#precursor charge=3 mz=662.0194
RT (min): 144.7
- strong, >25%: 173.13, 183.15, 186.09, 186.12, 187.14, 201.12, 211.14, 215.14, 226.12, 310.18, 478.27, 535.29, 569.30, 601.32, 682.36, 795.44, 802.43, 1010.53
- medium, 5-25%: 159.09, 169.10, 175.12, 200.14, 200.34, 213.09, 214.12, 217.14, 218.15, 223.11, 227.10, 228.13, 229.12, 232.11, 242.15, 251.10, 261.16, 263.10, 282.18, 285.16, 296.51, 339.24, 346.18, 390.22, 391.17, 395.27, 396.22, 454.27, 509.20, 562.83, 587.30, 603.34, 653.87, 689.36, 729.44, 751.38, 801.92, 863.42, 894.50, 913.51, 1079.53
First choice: TLLESGVQFDVLFGPAYK
Certainty: 0.90
Also possible: -
Molecular formula: C94H142N20O27 | Theoretical neutral mass: 1983.0353 Da | Error: +0.5 ppm | Matched intensity: 32% | From protein: Orotate phosphoribosyltransferase (pyrE, Q1LS40) | Location: 62-79 | Protein's organism: Cupriavidus metallidurans
Labelled peaks: y2 +YK at 310.18 | y4 +PA at 478.27 | y5 +G at 535.29 | y6 +F at 682.36 | y7 +L at 795.44 | y8 +V at 894.50 | b2 +TL at 215.14 | b6 at 601.32 | a2 at 187.14 | int GPA at 226.12 | int GVQ at 285.16

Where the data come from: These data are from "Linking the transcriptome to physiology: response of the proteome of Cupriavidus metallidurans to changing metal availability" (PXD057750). Organism: Cupriavidus metallidurans CH34. Recorded for this sample: medium: Tris-buffered mineral salt medium with sodium gluconate. The digestion used trypsin. The instrument was Orbitrap Exploris 480, and the fragmentation method was HCD.